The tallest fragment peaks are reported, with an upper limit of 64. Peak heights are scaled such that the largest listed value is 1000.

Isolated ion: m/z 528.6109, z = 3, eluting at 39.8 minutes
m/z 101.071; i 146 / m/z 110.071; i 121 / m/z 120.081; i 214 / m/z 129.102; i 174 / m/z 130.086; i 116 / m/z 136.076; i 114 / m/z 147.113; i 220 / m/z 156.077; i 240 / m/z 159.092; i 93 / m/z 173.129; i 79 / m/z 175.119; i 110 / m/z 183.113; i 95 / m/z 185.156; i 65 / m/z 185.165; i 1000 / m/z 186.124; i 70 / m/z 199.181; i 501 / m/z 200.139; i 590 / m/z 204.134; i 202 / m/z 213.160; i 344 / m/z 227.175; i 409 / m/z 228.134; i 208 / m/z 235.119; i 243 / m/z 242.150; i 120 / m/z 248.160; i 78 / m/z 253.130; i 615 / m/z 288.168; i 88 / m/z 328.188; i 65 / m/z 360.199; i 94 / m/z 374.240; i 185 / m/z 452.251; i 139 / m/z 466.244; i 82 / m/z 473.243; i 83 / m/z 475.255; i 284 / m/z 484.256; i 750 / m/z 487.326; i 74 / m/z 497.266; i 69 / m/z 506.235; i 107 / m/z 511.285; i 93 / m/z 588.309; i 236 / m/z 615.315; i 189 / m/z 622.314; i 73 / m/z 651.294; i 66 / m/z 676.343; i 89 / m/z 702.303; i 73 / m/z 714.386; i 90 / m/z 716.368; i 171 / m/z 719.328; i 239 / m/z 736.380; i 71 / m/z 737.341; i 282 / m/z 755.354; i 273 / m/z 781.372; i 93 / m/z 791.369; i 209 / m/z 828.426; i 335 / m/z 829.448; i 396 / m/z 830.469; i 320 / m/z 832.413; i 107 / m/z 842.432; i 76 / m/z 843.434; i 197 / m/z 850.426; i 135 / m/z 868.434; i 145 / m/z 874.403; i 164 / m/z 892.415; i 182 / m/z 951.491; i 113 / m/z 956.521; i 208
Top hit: RGEYLGDTVQVIPH, fairly confident, 90%
Modifications: none
Theoretical neutral mass: 1582.8104 Da
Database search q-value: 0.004
Protein: CTP synthase (pyrG, P9WHK7)
Taxon: Mycobacterium tuberculosis
Measured neutral mass: 1582.811 Da
Specificity: one end was not made by the enzyme
Order not fixed by the main ion series: R1-Y4, L5-G6, V9-I12
Explained peaks:
m/z 101.071; i 146; ion Q immonium / m/z 110.071; i 121; ion H immonium / m/z 120.081; i 214; ion ? / m/z 129.102; i 174; ion ? / m/z 130.086; i 116; ion ? / m/z 136.076; i 114; ion Y immonium / m/z 147.113; i 220; ion ? / m/z 156.077; i 240; ion y1+ / m/z 159.092; i 93; ion ? / m/z 173.129; i 79; ion ? / m/z 175.119; i 110; ion ? / m/z 183.113; i 95; ion ? / m/z 185.156; i 65; ion ? / m/z 185.165; i 1000; ion ? / m/z 186.124; i 70; ion ? / m/z 199.181; i 501; ion ? / m/z 200.139; i 590; ion ? / m/z 204.134; i 202; ion ? / m/z 213.160; i 344; ion ? / m/z 227.175; i 409; ion ? / m/z 228.134; i 208; ion ? / m/z 235.119; i 243; ion y2-H2O+ / m/z 242.150; i 120; ion ? / m/z 248.160; i 78; ion ? / m/z 253.130; i 615; ion y2+ / m/z 288.168; i 88; ion ? / m/z 328.188; i 65; ion ? / m/z 360.199; i 94; ion ? / m/z 374.240; i 185; ion ? / m/z 452.251; i 139; ion ? / m/z 466.244; i 82; ion ? / m/z 473.243; i 83; ion ? / m/z 475.255; i 284; ion ? / m/z 484.256; i 750; ion ? / m/z 487.326; i 74; ion ? / m/z 497.266; i 69; ion ? / m/z 506.235; i 107; ion b4+ / m/z 511.285; i 93; ion ? / m/z 588.309; i 236; ion ? / m/z 615.315; i 189; ion ? / m/z 622.314; i 73; ion ? / m/z 651.294; i 66; ion ? / m/z 676.343; i 89; ion b6+ / m/z 702.303; i 73; ion ? / m/z 714.386; i 90; ion ? / m/z 716.368; i 171; ion ? / m/z 719.328; i 239; ion ? / m/z 736.380; i 71; ion ? / m/z 737.341; i 282; ion ? / m/z 755.354; i 273; ion ? / m/z 781.372; i 93; ion ? / m/z 791.369; i 209; ion b7+ / m/z 828.426; i 335; ion ? / m/z 829.448; i 396; ion ? / m/z 830.469; i 320; ion ? / m/z 832.413; i 107; ion ? / m/z 842.432; i 76; ion ? / m/z 843.434; i 197; ion ? / m/z 850.426; i 135; ion ? / m/z 868.434; i 145; ion ? / m/z 874.403; i 164; ion b8-H2O+ / m/z 892.415; i 182; ion b8+ / m/z 951.491; i 113; ion ? / m/z 956.521; i 208; ion ?

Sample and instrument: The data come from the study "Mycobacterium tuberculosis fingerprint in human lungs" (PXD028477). The study's record names Homo sapiens and Mycobacterium tuberculosis H37Rv. Conditions of this sample: material: exhaled breath condensate; extract: total protein, trypsin digest. Protease for the digest: trypsin. Analysis was carried out on Q Exactive HF-X.